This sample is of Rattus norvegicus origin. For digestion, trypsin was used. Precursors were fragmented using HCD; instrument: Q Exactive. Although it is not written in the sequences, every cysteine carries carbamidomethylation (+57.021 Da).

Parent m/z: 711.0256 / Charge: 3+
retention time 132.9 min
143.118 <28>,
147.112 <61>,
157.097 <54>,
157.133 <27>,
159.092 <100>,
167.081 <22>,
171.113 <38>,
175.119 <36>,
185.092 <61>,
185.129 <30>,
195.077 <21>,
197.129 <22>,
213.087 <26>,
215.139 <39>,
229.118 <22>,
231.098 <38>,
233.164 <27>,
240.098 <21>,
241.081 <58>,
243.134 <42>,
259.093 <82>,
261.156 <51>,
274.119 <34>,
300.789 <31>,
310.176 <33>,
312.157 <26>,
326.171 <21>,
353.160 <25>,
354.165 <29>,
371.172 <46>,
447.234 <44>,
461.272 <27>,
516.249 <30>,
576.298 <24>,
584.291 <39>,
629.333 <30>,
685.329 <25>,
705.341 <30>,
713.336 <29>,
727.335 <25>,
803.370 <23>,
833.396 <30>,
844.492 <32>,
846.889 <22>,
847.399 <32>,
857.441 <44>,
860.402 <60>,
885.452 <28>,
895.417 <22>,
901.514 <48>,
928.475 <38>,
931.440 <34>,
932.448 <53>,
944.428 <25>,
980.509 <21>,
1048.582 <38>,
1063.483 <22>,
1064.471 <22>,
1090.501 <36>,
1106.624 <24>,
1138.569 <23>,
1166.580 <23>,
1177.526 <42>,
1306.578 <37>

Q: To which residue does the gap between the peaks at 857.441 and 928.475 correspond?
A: The gap amounts to 71.034; the matching residue is alanine (A) at residue mass 71.037.

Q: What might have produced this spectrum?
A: TPM[Oxidation]GIILDALEQQEDSINK
Certainty: 0.99

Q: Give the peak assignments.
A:
147.112 → y1
171.113 → a2
261.156 → y2
461.272 → y4
516.249 → b5
576.298 → y5
629.333 → b6
705.341 → y6
833.396 → y7
857.441 → b8
928.475 → b9
944.428 → y8-NH3
1090.501 → y9